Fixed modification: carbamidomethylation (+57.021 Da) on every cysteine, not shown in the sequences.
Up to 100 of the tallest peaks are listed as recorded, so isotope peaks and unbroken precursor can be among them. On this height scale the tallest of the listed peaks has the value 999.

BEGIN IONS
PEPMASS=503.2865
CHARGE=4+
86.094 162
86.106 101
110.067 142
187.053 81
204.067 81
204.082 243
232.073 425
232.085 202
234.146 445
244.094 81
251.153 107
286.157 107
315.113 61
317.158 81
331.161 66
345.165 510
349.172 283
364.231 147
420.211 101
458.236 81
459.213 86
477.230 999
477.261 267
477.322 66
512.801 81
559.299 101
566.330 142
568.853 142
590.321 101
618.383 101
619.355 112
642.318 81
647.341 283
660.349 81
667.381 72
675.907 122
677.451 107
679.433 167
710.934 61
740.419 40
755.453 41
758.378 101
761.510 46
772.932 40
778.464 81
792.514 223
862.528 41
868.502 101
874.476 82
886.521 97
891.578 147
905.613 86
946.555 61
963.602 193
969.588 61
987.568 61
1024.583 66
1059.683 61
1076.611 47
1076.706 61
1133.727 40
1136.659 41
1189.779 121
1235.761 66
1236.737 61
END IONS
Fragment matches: 86.094 -> imm. L/I, 204.082 -> a2, 232.073 -> b2, 234.146 -> y2, 244.094 -> internal GAD, 251.153 -> internal IH, 317.158 -> a3, 331.161 -> y3-H2O, 345.165 -> b3, 349.172 -> y3, 420.211 -> y4, 458.236 -> b4, 459.213 -> y5-H2O, 477.230 -> y5, 477.322 -> internal LIHL, 559.299 -> b5, 590.321 -> y6, 619.355 -> y12++, 642.318 -> b6-H2O, 647.341 -> y7, 660.349 -> b6, 667.381 -> y13-NH3++, 675.907 -> y13++, 758.378 -> y8-NH3, 868.502 -> b8-H2O, 874.476 -> y9, 886.521 -> b8, 987.568 -> y10, 1136.659 -> b10
Call: CAILTTLIHLVQGLGADSK (prob. 99%)
Molecular formula: C88H152N24O27S | Error: +9.4 ppm | Backbone bonds with an ion: 15 of 18 | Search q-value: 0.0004 | Species: Homo sapiens | Neutral mass: 2009.117 Da | Order not shown by the fragments: C1-A2, V11-Q12, S18-K19

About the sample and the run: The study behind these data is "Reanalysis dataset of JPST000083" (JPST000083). Biological source: Homo sapiens. Sample details: strain: 414C2 induced pluripotent stem cell line; material: cells. Enzymatic digestion was performed using trypsin. Source instrument: TripleTOF 5600.